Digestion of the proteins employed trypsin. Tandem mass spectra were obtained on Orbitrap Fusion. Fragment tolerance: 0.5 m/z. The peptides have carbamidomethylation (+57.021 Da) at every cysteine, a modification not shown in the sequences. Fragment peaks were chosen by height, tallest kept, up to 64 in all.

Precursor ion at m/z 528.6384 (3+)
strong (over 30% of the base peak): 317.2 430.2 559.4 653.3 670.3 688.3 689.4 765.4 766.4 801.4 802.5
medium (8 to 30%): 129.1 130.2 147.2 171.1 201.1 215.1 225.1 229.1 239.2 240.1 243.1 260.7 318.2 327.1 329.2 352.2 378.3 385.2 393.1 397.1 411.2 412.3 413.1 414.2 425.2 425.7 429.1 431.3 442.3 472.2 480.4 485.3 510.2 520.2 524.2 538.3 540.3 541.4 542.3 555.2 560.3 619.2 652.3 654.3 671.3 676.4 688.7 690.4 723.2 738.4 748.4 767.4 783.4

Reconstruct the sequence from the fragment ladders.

Given a precursor m/z of 528.6384 and a charge of 3+, the neutral mass equals 1582.893 Da.

Reading the y ions from the C-terminus, with water plus a proton (19.018) as the start:
y1 147.2: +128.2 = K/Q
y3 317.2: +170.0 = a gap that fits A + V, or G + L/I (order open)
y4 430.2: +113.0 = L/I
y5 559.4: +129.2 = E
y6 688.3: +128.9 = E
y7 801.4: +113.1 = L/I
End of the y ladder to MH+: 782.5 = an unassigned stretch

b ladder as read from the N-terminus, with a proton (1.007) as the base:
b ion 385.2: +384.2 = an unassigned stretch
b ion 442.3: +57.1 = G
b ion 555.2: +112.9 = L/I
b ion 670.3: +115.1 = D
b ion 783.4: +113.1 = L/I

From these steps alone: [384.2]GLDLLEEL[170.0](K/Q). I and L are not distinguished.

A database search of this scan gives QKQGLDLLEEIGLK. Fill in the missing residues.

384.2: QKQ, 384.212 by calculation
170.0: GL, 170.106 by calculation
Total: 1582.893 Da calculated, 1582.893 Da from the precursor.

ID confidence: 99%
Fragment matches: 129.1 y1-H2O or b2 2+, 147.2 y1, 229.1 a2, 317.2 y3, 385.2 b3, 414.2 a4, 425.2 b4-NH3, 430.2 y4, 431.3 y4 isotope, 442.3 b4, 538.3 b5-NH3, 542.3 y5-NH3, 555.2 b5, 559.4 y5, 560.3 y5 isotope, 652.3 b6-H2O, 653.3 b6-NH3, 654.3 b6-NH3 isotope, 670.3 b6, 688.3 y6, 765.4 b7-H2O, 783.4 b7, 801.4 y7